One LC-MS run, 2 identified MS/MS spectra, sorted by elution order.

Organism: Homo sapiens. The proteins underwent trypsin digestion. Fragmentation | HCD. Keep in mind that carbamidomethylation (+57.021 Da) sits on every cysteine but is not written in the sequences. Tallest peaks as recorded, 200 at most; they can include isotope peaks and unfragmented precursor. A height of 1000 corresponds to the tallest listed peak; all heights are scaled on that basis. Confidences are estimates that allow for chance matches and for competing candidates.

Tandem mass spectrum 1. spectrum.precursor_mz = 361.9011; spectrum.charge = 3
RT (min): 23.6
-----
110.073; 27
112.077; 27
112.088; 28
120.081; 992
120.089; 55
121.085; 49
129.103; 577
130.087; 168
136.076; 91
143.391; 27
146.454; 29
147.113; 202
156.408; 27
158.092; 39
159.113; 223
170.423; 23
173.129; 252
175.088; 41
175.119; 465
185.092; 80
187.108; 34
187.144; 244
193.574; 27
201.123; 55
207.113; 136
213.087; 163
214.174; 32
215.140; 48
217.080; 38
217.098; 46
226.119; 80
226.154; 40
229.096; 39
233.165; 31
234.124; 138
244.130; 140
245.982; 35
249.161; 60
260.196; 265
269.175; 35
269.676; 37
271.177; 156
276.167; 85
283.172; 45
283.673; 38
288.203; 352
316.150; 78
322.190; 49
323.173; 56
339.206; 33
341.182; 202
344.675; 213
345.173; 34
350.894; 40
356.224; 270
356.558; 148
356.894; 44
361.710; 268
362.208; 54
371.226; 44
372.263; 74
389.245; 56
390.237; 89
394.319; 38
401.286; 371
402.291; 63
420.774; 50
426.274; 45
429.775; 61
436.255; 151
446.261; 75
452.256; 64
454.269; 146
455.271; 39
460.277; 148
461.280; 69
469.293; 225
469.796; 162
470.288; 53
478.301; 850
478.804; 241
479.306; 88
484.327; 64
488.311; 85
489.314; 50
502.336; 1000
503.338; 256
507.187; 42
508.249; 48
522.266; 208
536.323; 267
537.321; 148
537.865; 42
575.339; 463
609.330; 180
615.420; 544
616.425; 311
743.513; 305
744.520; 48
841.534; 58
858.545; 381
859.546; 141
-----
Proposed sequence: KPDKLTILR, 99%
Monoisotopic mass: 1082.6812 Da
Bonds covered: 8 of 8
Ion assignments:
175.119 y(1)
288.203 y(2)
401.286 y(3)
502.336 y(4)
615.420 y(5)
743.513 y(6)
372.263 y(6)++
858.545 y(7)
429.775 y(7)++
478.301 y(8)++
226.154 b(2)
341.182 b(3)
158.092 y(1)-NH3
271.177 y(2)-NH3
484.327 y(4)-H2O
420.774 y(7)-H2O++
469.293 y(8)-H2O++
323.173 b(3)-H2O
452.256 b(4)-NH3
283.172 b(5)-NH3++
390.237 b(7)-NH3++
356.224 parent-NH3+++
185.092 internal-PD-CO
187.144 internal-LT-CO
213.087 internal-PD
215.140 internal-LT
244.130 internal-DK
454.269 internal-PDKL
112.088 Imm-R-NH3
356.558 parent-NH3+++ iso1
356.894 parent-NH3+++ iso2
402.291 y(3) iso1
455.271 internal-PDKL iso1
469.796 y(8)-H2O++ iso1
478.804 y(8)++ iso1
479.306 y(8)++ iso2
503.338 y(4) iso1
616.425 y(5) iso1
744.520 y(6) iso1
859.546 y(7) iso1

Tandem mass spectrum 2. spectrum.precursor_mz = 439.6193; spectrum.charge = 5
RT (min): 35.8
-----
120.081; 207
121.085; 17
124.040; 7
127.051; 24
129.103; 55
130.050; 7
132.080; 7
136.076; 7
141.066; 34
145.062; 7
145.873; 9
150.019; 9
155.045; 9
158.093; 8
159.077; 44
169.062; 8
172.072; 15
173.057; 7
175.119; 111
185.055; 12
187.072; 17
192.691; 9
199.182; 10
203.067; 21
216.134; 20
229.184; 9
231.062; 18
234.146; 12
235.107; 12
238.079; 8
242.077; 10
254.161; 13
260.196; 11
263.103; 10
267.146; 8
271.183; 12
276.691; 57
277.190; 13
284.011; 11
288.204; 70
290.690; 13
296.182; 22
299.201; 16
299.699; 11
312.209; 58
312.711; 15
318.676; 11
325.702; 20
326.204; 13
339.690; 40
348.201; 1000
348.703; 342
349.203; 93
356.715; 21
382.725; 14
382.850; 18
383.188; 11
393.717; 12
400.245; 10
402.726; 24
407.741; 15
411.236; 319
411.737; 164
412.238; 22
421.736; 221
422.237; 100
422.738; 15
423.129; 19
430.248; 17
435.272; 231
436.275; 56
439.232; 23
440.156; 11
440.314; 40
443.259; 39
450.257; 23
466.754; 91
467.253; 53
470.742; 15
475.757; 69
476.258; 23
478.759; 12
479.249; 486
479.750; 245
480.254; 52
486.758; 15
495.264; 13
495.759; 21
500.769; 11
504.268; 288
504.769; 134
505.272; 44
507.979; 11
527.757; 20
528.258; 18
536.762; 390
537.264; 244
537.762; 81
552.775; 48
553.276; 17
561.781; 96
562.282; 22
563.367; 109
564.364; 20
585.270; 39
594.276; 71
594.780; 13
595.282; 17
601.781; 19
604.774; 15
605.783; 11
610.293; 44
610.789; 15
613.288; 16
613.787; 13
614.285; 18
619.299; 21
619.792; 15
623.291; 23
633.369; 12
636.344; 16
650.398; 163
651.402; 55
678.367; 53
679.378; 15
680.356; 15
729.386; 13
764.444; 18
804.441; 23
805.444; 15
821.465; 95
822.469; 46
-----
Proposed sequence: RRPGLDFDDDGEGNSKFLR, 99%
Monoisotopic mass: 2193.0563 Da
Bonds covered: 15 of 18
Ion assignments:
175.119 y(1)
288.204 y(2)
435.272 y(3)
563.367 y(4)
650.398 y(5)
325.702 y(5)++
764.444 y(6)
382.725 y(6)++
821.465 y(7)
411.236 y(7)++
475.757 y(8)++
504.268 y(9)++
561.781 y(10)++
619.299 y(11)++
234.146 b(4)++
290.690 b(5)++
348.201 b(6)++
421.736 b(7)++
479.249 b(8)++
536.762 b(9)++
594.276 b(10)++
158.093 y(1)-NH3
633.369 y(5)-NH3
804.441 y(7)-NH3
402.726 y(7)-NH3++
466.754 y(8)-H2O++
495.264 y(9)-H2O++
495.759 y(9)-NH3++
552.775 y(10)-H2O++
610.293 y(11)-H2O++
296.182 b(2)-NH3
450.257 b(4)-NH3
678.367 b(6)-NH3
339.690 b(6)-NH3++
527.757 b(9)-H2O++
585.270 b(10)-H2O++
145.062 internal-DG-CO
159.077 internal-GE-CO
169.062 internal-GE-H2O
172.072 internal-GN
173.057 internal-DG
187.072 internal-GE
203.067 internal-DD-CO
216.134 internal-SK
231.062 internal-DD
235.107 internal-DF-CO
254.161 internal-RP
263.103 internal-DF
120.081 Imm-F
121.085 Imm-F iso1
326.204 y(5)++ iso1
348.703 b(6)++ iso1
349.203 b(6)++ iso2
411.737 y(7)++ iso1
412.238 y(7)++ iso2
422.237 b(7)++ iso1
422.738 b(7)++ iso2
436.275 y(3) iso1
467.253 y(8)-H2O++ iso1
476.258 y(8)++ iso1
479.750 b(8)++ iso1
480.254 b(8)++ iso2
504.769 y(9)++ iso1
505.272 y(9)++ iso2
528.258 b(9)-H2O++ iso1
537.264 b(9)++ iso1
537.762 b(9)++ iso2
553.276 y(10)-H2O++ iso1
562.282 y(10)++ iso1
594.780 b(10)++ iso1
595.282 b(10)++ iso2
651.402 y(5) iso1
805.444 y(7)-NH3 iso1
822.469 y(7) iso1